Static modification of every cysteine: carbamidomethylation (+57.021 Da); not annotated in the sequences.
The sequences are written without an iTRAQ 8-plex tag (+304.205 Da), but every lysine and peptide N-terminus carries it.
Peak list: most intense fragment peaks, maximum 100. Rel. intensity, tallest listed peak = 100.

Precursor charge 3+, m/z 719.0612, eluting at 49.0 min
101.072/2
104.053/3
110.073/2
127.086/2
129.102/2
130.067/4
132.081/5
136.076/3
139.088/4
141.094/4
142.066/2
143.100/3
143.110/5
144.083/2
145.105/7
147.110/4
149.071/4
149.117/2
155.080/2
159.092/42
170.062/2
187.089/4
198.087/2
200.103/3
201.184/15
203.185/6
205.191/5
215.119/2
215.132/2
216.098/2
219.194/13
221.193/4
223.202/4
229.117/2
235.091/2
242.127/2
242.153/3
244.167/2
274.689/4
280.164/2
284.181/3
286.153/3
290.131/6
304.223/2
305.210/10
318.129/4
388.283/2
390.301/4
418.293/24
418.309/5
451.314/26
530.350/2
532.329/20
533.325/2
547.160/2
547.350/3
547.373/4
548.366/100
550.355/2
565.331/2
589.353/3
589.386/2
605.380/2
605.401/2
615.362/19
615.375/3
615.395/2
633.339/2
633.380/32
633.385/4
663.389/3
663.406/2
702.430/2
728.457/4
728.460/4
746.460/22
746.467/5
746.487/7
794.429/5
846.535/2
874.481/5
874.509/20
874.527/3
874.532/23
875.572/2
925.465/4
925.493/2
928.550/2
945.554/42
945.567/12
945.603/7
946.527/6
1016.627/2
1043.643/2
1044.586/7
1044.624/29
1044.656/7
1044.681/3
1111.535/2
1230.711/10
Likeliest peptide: INTLQAVWMMDPK (0.99)
Modifications: only the fixed ones
Molecular formula: C83[13C]14H159N23[15N]2O25S2
Precursor mass error: -8.0 ppm
Cleavages seen: 12 of 12
Protein: Histidine kinase/HSP90-like ATPase domain-containing protein (TRAP1, A0ABI7WSF0)
Position in protein: 306-318
Measured neutral mass: 2154.162 Da
Peak identities: 104.05 -> immonium M | 159.09 -> immonium W | 198.09 -> internal-NT-H2O | 200.10 -> internal-QA | 216.10 -> internal-NT | 274.69 -> y(2)^2 | 286.15 -> internal-VW | 305.21 -> cleaved tag | 390.30 -> a(1) | 418.29 -> b(1) | 451.31 -> y(1) | 532.33 -> b(2) | 548.37 -> y(2) | 605.40 -> a(3) | 615.38 -> b(3)-H2O | 633.39 -> b(3) | 663.41 -> y(3) | 728.46 -> b(4)-H2O | 746.47 -> b(4) | 794.43 -> y(4) | 874.53 -> b(5) | 925.47 -> y(5) | 928.55 -> b(6)-NH3 | 945.57 -> b(6) | 1016.63 -> a(7) | 1044.62 -> b(7) | 1111.54 -> y(6) | 1230.71 -> b(8)

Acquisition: Sample source (organism): Felis catus. Experimental condition: time: 7 days post-infection. Protease: trypsin. Source instrument: TripleTOF 5600.